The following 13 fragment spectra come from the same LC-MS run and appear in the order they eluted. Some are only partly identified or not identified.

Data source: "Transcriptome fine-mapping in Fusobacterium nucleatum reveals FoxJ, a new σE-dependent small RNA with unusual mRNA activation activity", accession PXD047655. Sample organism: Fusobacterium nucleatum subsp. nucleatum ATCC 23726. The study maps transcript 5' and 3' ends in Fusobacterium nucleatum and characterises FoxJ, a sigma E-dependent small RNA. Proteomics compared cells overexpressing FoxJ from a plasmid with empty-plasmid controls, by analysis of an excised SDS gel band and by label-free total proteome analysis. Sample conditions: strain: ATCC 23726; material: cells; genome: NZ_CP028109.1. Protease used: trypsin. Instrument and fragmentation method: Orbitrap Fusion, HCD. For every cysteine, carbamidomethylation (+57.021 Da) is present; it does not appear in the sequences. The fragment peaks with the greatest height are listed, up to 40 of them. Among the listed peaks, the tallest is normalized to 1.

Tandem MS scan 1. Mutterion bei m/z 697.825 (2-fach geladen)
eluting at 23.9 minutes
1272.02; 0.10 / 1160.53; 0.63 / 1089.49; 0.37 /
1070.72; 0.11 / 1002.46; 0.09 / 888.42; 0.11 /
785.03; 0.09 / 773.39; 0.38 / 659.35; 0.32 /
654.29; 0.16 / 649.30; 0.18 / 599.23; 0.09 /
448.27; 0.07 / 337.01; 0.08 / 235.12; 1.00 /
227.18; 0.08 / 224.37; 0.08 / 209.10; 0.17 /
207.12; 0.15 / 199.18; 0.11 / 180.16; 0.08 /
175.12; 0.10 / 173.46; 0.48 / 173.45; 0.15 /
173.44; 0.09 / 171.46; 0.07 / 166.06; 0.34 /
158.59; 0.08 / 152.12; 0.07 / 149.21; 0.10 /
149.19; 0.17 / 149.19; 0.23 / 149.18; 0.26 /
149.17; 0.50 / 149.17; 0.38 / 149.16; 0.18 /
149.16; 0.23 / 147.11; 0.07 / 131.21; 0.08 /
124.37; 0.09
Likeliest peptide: PHASNDNPSSNVR
P(correct): 0.99
Chemical formula: C55H87N21O22; Cleavages seen: 8 of 12; From protein: ABC transporter, substrate-binding protein, family 5 (oppA3, D5RBV3); Precursor neutral mass: 1393.635 Da
Fragment annotation: y1 = 175.12 | a2 = 207.12 | int(HA) = 209.10 | b2 = 235.12 | y12++ = 649.30 | y6 = 659.35 | y7 = 773.39 | y8 = 888.42 | y9 = 1002.46 | y10 = 1089.49 | y11 = 1160.53

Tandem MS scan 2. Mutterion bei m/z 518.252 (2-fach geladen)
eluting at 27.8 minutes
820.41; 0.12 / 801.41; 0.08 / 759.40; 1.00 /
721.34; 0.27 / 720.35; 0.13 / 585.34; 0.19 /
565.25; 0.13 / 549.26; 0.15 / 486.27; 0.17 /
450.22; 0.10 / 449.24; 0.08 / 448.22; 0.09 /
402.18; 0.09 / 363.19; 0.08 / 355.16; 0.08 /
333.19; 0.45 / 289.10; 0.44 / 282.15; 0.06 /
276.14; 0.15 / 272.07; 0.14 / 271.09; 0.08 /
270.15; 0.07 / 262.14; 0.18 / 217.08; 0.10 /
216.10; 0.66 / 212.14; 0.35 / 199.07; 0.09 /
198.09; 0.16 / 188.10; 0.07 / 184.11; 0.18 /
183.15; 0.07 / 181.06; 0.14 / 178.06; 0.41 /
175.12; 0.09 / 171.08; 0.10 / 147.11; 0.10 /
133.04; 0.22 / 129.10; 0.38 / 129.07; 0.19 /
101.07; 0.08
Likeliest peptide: TNVGVDSTN[Deamidated]K
P(correct): 0.99
Chemical formula: C41H70N12O19; Cleavages seen: 7 of 9; From protein: OmpA family protein (ompF, D5RC11); Precursor neutral mass: 1034.489 Da
Fragment annotation: y1-H2O = 129.10 | y1 = 147.11 | a2 = 188.10 | b2-H2O = 198.09 | b2-NH3 = 199.07 | b2 = 216.10 | y2 = 262.14 | b4-NH3 = 355.16 | y3 = 363.19 | y4 = 450.22 | y5 = 565.25 | y7 = 721.34 | y8 = 820.41

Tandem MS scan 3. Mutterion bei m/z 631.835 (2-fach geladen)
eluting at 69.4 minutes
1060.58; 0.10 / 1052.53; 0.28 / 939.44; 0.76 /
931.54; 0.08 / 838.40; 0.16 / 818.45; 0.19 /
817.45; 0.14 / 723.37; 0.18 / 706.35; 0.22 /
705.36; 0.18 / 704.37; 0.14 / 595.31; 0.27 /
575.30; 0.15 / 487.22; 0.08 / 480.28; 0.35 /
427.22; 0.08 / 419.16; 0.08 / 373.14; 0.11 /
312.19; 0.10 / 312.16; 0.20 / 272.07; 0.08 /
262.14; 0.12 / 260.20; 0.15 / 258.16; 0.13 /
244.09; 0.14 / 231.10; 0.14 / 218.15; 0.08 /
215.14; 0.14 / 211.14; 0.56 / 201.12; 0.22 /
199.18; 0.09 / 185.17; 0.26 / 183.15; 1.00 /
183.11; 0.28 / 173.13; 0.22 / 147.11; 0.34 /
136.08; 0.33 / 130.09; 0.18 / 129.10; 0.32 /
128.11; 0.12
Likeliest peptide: LPITDQN[Deamidated]GYLK
P(correct): 0.99
Chemical formula: C57H91N13O19; Cleavages seen: 9 of 10; From protein: Inosine-5'-monophosphate dehydrogenase (guaB, D5RBF8); Precursor neutral mass: 1261.655 Da
Fragment annotation: y1-H2O = 129.10 | y1-NH3 = 130.09 | Imm-Y = 136.08 | y1 = 147.11 | a2 = 183.15 | b2 = 211.14 | int(IT) = 215.14 | int(DQ) = 244.09 | y2 = 260.20 | int(PIT) = 312.19 | int(PITD) = 427.22 | y4 = 480.28 | y10++ = 575.30 | y5 = 595.31 | y6-NH3 = 706.35 | y6 = 723.37 | y7 = 838.40 | y8 = 939.44 | y9 = 1052.53

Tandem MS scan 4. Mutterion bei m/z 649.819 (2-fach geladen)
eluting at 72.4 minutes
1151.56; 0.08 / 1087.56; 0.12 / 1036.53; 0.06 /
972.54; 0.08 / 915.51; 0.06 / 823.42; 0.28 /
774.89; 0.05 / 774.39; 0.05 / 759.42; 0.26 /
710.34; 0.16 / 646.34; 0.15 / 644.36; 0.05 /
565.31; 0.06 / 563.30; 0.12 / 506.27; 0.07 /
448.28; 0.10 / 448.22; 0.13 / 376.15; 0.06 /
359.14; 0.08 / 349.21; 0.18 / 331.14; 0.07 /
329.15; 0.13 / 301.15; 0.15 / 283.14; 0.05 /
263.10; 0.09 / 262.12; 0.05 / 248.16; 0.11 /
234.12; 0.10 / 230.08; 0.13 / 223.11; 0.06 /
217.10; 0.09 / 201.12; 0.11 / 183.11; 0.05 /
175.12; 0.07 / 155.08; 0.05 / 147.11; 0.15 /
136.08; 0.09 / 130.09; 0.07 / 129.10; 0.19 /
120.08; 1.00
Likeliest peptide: FN[Deamidated]GGVIM[Oxidation]DVTTK
P(correct): 0.99
Chemical formula: C56H91N13O20S; Cleavages seen: 9 of 11; From protein: Pyridoxal 5'-phosphate synthase subunit PdxS (pdxS, Q8RDP7); Precursor neutral mass: 1297.623 Da
Fragment annotation: Imm-F = 120.08 | y1-H2O = 129.10 | y1-NH3 = 130.09 | y1 = 147.11 | int(VT-H2O) = 183.11 | int(VT) = 201.12 | int(N[Deamidated]GG) = 230.08 | y2 = 248.16 | b2 = 263.10 | int(N[Deamidated]GGV) = 329.15 | y3 = 349.21 | b4-H2O = 359.14 | int(IM[Oxidation]D) = 376.15 | y4 = 448.28 | y5 = 563.30 | y6-CH4SO = 646.34 | y6 = 710.34 | y7-CH4SO = 759.42 | y7 = 823.42 | y9-CH4SO = 915.51 | y10-CH4SO = 972.54 | y10 = 1036.53 | y11-CH4SO = 1087.56 | y11 = 1151.56

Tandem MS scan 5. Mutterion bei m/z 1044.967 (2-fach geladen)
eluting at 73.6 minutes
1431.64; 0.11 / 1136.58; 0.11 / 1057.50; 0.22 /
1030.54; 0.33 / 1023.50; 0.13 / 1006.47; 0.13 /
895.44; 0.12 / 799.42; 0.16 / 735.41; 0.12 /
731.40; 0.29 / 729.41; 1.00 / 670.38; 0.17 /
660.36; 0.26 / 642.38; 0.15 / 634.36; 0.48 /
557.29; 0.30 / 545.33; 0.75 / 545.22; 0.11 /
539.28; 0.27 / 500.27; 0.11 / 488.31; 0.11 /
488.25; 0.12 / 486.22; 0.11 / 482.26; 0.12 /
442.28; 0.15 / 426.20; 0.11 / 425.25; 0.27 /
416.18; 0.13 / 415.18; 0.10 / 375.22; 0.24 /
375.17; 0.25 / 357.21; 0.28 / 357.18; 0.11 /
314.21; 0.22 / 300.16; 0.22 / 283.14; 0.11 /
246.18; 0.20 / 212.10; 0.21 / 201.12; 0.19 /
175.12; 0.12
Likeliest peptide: N[Deamidated]GKDEDEYIQCTPNYLK picked at isotope +1
P(correct): 0.90
Chemical formula: C89H134N22O34S; Cleavages seen: 7 of 16; From protein: Uncharacterized protein (HMPREF0397_0060, D5RA25); Precursor neutral mass: 2087.919 Da (M+1 peak)
Fragment annotation: b3-H2O = 283.14 | b4 = 416.18 | b5 = 545.22 | y5 = 634.36 | y6 = 735.41 | y7 = 895.44 | y8-NH3 = 1006.47 | y8 = 1023.50 | y9 = 1136.58

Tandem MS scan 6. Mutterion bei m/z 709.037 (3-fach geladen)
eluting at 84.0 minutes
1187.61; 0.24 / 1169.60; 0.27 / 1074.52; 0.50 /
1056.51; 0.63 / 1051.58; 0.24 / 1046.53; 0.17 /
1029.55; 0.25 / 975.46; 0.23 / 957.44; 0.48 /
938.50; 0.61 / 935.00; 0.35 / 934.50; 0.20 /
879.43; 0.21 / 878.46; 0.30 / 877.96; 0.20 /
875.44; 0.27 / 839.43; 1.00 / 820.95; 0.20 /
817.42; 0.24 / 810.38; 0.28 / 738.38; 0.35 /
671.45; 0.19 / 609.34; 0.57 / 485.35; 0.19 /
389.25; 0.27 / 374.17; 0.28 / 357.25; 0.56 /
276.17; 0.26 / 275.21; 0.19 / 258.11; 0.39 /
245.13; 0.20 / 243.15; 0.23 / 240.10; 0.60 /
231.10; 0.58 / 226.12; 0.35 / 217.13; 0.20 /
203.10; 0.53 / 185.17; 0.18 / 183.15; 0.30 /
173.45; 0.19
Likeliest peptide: EQLN[Deamidated]GREFVIVTEGYNKK
P(correct): 0.90
Chemical formula: C94H149N25O31; Cleavages seen: 10 of 17; From protein: META domain protein (HMPREF0397_1592, D5REF7); Precursor neutral mass: 2124.089 Da
Fragment annotation: int(TE-CO) = 203.10 | int(TE) = 231.10 | b2-H2O = 240.10 | int(NK) = 243.15 | b2 = 258.11 | y2 = 275.21 | y3 = 389.25 | y5 = 609.34 | y6 = 738.38 | b7-H2O = 810.38 | y7 = 839.43 | y15++ = 877.96 | y15++ 13C = 878.46 | y16++ = 934.50 | y16++ 13C = 935.00 | y8 = 938.50 | b8-H2O = 957.44 | b8 = 975.46 | a9 = 1046.53 | y9 = 1051.58 | b9-H2O = 1056.51 | b9 = 1074.52 | b10-H2O = 1169.60 | b10 = 1187.61

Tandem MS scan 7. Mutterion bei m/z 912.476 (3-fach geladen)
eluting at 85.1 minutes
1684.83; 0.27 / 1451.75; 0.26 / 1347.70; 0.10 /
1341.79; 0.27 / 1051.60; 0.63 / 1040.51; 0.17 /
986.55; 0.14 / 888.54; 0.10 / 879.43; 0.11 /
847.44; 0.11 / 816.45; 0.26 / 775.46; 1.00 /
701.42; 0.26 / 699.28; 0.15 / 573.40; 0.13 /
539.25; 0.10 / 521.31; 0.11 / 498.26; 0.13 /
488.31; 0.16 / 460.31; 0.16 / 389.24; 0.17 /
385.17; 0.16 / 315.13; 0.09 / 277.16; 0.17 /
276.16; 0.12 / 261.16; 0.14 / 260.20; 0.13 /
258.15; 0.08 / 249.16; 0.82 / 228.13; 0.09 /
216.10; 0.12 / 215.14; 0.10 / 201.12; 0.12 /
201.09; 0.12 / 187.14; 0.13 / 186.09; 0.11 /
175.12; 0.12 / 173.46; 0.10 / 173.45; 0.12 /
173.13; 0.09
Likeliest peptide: LRSYQM[Oxidation]YSGIKGQDNTELLFINK picked at isotope +1
P(correct): 0.45
Not ruled out: AGVDIVTVDSAHGHSQGVINM[Oxidation]IKEIK picked at isotope +1, 0.05; something else, 0.50
The evidence is split between these peptides.
Precursor neutral mass: 2734.406 Da (M+1 peak)
Fragment annotation (best match): y2 = 261.16 | y4 = 521.31 | b15++ = 879.43

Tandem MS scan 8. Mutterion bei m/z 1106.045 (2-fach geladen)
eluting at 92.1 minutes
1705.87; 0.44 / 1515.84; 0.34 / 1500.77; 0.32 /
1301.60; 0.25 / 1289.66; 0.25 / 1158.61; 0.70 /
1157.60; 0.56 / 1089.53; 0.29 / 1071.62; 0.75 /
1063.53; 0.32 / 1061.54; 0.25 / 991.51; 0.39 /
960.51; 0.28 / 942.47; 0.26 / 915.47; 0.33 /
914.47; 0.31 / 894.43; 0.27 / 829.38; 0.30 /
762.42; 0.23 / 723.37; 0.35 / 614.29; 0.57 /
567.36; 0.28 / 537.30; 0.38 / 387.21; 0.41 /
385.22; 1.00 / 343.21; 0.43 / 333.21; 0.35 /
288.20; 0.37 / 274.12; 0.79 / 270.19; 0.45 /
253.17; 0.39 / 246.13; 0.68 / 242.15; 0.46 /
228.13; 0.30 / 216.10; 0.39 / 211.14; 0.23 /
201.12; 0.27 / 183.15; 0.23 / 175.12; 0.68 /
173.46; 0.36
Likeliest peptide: LRDGGDSQIFNLGNGEGFSVK picked at isotope +1
P(correct): 0.95
Chemical formula: C95H148N28O33; Cleavages seen: 10 of 20; From protein: UDP-glucose 4-epimerase (galE, A0AAX3MAI3); Precursor neutral mass: 2210.075 Da (M+1 peak)
Fragment annotation: b2-NH3 = 253.17 | b2 = 270.19 | y3 = 333.21 | b3 = 385.22 | y5 = 537.30 | b6 = 614.29 | y7 = 723.37 | b8 = 829.38 | y9 = 894.43 | a9 = 914.47 | a9 13C = 915.47 | b9 = 942.47 | a10 = 1061.54 | b10 = 1089.53

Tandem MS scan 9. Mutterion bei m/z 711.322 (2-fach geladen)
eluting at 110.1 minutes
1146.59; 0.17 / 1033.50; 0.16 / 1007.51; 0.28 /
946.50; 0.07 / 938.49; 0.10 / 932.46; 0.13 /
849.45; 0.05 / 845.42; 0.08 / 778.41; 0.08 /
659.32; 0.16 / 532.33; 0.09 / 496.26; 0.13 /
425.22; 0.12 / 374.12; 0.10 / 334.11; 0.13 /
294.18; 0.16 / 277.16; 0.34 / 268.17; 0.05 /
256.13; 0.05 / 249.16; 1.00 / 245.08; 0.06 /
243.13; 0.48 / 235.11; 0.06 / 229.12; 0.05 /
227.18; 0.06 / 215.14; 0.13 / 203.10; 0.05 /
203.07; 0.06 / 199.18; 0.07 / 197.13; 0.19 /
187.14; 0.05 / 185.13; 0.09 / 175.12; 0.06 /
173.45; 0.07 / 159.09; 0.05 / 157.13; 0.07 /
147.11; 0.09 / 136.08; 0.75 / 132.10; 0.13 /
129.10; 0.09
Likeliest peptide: SDMVEDEELLEL
P(correct): 0.50
Not ruled out: something else, 0.50
Precursor neutral mass: 1420.629 Da
Fragment annotation: y1 = 132.10 | b2 = 203.07 | y2-H2O = 243.13 | b3 = 334.11

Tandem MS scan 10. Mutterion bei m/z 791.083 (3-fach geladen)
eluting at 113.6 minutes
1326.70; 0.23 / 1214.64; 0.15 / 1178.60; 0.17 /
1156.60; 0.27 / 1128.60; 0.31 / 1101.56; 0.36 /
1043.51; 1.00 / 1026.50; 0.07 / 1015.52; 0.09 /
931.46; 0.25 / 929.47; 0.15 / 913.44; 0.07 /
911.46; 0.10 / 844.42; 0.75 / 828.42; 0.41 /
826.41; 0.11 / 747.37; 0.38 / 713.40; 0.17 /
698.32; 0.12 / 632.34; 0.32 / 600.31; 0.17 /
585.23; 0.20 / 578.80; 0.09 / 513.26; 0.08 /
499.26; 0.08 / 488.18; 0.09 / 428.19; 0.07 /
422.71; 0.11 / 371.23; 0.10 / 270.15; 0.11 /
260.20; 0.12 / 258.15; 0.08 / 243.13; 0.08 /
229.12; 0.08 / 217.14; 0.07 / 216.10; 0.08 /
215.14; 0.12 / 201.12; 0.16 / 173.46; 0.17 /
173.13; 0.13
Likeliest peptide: DRNLTLDTNILGISPN[Deamidated]GWEIK picked at isotope +1
P(correct): 0.90
Chemical formula: C104H168N28O35; Cleavages seen: 14 of 20; From protein: Organic solvent tolerance-like N-terminal domain-containing protein (HMPREF0397_0632, D5RBP7); Precursor neutral mass: 2370.227 Da (M+1 peak)
Fragment annotation: int(IS-CO) = 173.13 | int(IS) = 201.12 | int(LT) = 215.14 | int(TN) = 216.10 | int(LD) = 229.12 | int(EI) = 243.13 | int(GIS) = 258.15 | y2 = 260.20 | y3-H2O = 371.23 | y7++ = 422.71 | int(N[Deamidated]GWE) = 488.18 | b4 = 499.26 | b9-H2O++ = 513.26 | b10++ = 578.80 | int(PN[Deamidated]GWE) = 585.23 | b5 = 600.31 | y5 = 632.34 | int(PN[Deamidated]GWEI) = 698.32 | b6 = 713.40 | y6 = 747.37 | y7-H2O = 826.41 | b7 = 828.42 | y7 = 844.42 | b8-H2O = 911.46 | y8-H2O = 913.44 | b8 = 929.47 | y8 = 931.46 | a9 = 1015.52 | b9-NH3 = 1026.50 | b9 = 1043.51 | y10 = 1101.56 | a10 = 1128.60 | b10 = 1156.60 | y11 = 1214.64 | b12 = 1326.70

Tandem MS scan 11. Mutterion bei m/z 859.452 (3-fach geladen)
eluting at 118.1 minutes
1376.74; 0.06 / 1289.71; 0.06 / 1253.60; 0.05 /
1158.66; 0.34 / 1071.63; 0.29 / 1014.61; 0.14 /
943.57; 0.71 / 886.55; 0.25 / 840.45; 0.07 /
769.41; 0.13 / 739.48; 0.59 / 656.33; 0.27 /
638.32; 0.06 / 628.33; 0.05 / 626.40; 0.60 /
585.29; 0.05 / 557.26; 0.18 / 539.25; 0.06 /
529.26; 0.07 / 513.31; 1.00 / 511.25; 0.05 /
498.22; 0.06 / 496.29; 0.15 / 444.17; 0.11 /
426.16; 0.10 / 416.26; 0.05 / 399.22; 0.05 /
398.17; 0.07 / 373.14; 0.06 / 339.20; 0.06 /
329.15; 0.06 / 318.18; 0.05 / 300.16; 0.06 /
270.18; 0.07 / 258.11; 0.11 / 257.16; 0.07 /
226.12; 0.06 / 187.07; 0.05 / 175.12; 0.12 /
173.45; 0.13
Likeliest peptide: AGEAN[Deamidated]LVIAGGTESM[Oxidation]SGAGFILPGAIR
P(correct): 0.90
Chemical formula: C111H182N30O38S; Cleavages seen: 17 of 26; Precursor neutral mass: 2575.334 Da
Fragment annotation: y1 = 175.12 | int(GE) = 187.07 | int(PGA) = 226.12 | y5++ = 257.16 | b3 = 258.11 | int(AN[Deamidated]L) = 300.16 | int(GFI) = 318.18 | b4 = 329.15 | int(LPGA) = 339.20 | int(GEAN[Deamidated]) = 373.14 | int(AN[Deamidated]LV) = 399.22 | y4 = 416.26 | b5-H2O = 426.16 | b5 = 444.17 | y5-NH3 = 496.29 | y5 = 513.31 | a6 = 529.26 | b6-H2O = 539.25 | b6 = 557.26 | y6 = 626.40 | a7 = 628.33 | b7-H2O = 638.32 | b7 = 656.33 | y7 = 739.48 | b8 = 769.41 | b9 = 840.45 | y8 = 886.55 | y9 = 943.57 | y10 = 1014.61 | y11 = 1071.63 | y12 = 1158.66 | b14-H2O = 1253.60

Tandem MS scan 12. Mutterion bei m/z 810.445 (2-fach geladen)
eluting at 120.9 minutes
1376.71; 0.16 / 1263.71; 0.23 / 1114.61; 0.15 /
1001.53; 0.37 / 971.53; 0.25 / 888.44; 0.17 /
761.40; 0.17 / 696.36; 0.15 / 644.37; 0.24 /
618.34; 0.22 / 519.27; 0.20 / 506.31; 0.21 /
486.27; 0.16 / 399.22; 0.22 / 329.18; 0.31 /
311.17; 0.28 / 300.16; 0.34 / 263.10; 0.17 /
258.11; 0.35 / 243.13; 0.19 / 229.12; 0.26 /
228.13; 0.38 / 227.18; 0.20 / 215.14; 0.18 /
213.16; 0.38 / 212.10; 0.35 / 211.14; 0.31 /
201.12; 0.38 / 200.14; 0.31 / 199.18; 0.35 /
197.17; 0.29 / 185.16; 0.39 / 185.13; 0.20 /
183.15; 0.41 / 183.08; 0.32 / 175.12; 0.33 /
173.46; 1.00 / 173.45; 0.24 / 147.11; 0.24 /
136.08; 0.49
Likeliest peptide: KLDFIIEDLIENR picked at isotope +2
P(correct): 0.90
Chemical formula: C73H120N18O23; Cleavages seen: 6 of 12; From protein: Single-stranded-DNA-specific exonuclease RecJ (recJ, D5RBX5); Precursor neutral mass: 1618.875 Da (M+2 peak)
Fragment annotation: y1 = 175.12 | b4-H2O = 486.27 | y5 = 644.37 | y7 = 888.44 | y8 = 1001.53 | y9 = 1114.61 | y11 = 1376.71

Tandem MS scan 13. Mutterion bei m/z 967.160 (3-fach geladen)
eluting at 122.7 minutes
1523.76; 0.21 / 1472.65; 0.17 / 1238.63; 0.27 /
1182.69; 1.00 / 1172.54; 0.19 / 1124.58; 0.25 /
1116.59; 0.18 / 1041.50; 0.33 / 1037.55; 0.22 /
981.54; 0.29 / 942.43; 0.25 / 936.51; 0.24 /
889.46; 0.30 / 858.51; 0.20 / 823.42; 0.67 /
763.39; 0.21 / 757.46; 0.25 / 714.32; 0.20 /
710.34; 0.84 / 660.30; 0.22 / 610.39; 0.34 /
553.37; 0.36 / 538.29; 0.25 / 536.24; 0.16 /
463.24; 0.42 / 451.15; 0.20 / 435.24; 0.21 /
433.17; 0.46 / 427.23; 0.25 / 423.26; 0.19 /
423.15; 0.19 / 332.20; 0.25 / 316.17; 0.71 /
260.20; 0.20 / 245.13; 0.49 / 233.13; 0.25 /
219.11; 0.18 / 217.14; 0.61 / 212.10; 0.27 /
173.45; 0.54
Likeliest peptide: MIAFIGGAQINPYGDLNSTIIGDDYIK
P(correct): 0.99
Chemical formula: C131H203N31O41S; Cleavages seen: 15 of 26; From protein: Glutaconate CoA-transferase subunit B (gctB, D5RC24); Precursor neutral mass: 2898.458 Da
Fragment annotation: int(NP) = 212.10 | a2 = 217.14 | int(AF) = 219.11 | b2 = 245.13 | y2 = 260.20 | b3 = 316.17 | int(IAF) = 332.20 | y3 = 423.26 | int(AQIN) = 427.23 | int(PYGD) = 433.17 | a4 = 435.24 | int(GDDY) = 451.15 | b4 = 463.24 | y4 = 538.29 | int(PYGDLN) = 660.30 | y6 = 710.34 | y7 = 823.42 | b9 = 889.46 | y8 = 936.51 | y9 = 1037.55 | b11 = 1116.59 | y10 = 1124.58 | y11 = 1238.63 | y14 = 1523.76